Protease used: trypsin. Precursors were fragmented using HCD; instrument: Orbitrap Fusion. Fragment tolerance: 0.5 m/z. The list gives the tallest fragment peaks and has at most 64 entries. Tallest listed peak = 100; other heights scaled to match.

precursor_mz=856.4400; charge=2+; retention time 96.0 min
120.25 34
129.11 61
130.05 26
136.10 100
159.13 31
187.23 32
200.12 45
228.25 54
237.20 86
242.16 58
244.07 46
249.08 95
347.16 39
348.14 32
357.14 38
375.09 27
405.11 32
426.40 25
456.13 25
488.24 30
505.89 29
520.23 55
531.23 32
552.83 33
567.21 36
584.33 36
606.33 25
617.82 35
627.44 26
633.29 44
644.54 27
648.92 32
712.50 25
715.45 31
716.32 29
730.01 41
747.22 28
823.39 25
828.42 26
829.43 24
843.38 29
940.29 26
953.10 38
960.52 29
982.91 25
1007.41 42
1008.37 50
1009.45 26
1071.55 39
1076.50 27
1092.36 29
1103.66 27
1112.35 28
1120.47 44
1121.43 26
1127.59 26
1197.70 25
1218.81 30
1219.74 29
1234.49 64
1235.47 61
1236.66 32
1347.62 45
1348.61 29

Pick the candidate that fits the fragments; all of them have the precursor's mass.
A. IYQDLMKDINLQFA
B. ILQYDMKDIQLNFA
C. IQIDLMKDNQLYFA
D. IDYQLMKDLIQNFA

Choice A (IYQDLMKDINLQFA). b and y ions that find a matching peak: 9 for A, 4 for B, 3 for C and 6 for D.

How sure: 99%
What each peak is: imm Y (136.10), y2+ (237.20), a2+ (249.08), y3-H2O+ (347.16), b3+ (405.11), b4+ (520.23), b10++ (617.82), b5+ (633.29), b6-NH3+ (747.22), b8+ (1007.41), b9+ (1120.47), b9+ M+1 (1121.43), b10+ (1234.49), b10+ M+1 (1235.47), b11+ (1347.62), b11+ M+1 (1348.61)